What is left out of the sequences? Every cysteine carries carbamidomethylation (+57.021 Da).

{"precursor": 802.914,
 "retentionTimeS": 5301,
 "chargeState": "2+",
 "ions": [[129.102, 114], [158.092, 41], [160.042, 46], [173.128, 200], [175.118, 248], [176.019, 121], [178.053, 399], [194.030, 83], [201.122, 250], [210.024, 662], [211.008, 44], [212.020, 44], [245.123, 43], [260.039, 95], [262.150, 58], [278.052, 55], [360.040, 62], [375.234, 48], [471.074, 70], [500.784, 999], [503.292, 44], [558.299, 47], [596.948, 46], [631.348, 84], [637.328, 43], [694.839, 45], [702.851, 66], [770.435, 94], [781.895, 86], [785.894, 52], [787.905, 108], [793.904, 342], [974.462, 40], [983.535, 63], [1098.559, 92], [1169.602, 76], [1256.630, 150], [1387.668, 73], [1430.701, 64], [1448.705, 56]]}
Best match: SLMSADNVRQQLSR
Confidence in the match: 99%
Modified residues: none
Calculated monoisotopic mass: 1603.8100 Da
Share of listed intensity explained: 57%
Bond coverage: 9 of 13
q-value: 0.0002
Fragment ions:
175.118,y1
262.150,y2
375.234,y3
503.292,y4
631.348,y5
500.784,y8++
558.299,y9++
637.328,y11++
702.851,y12++
201.122,b2
974.462,b9
1430.701,b13
158.092,y1-NH3
245.123,y2-NH3
983.535,y8-NH3
1098.559,y9-NH3
1169.602,y10-NH3
1256.630,y11-NH3
1387.668,y12-NH3
173.128,a2
793.904,p-H2O++

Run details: Species listed for the study: Homo sapiens and Mus musculus. Digest: trypsin. Recorded on Q Exactive.